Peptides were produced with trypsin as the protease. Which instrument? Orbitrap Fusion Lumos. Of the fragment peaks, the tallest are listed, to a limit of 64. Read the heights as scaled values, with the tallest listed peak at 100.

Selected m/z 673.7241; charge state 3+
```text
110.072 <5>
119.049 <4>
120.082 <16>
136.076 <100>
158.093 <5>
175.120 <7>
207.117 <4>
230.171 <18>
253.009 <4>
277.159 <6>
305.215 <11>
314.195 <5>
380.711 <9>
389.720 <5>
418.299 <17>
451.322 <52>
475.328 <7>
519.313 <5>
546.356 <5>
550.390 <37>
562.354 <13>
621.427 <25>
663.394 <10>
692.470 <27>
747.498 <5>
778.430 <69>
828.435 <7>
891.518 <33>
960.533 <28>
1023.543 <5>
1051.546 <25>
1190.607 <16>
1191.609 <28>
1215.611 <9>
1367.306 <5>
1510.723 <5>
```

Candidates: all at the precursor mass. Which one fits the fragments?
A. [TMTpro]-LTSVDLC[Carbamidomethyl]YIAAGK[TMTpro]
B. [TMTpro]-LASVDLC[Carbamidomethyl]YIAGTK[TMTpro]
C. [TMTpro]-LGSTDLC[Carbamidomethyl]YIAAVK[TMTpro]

Answer: C

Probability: 99%
Peaks accounted for:
136.076 imm(Y)
305.215 whole tag
418.299 b1
451.322 y1
475.328 b2
550.390 y2
562.354 b3
621.427 y3
663.394 b4
692.470 y4
778.430 b5
891.518 b6
1051.546 b7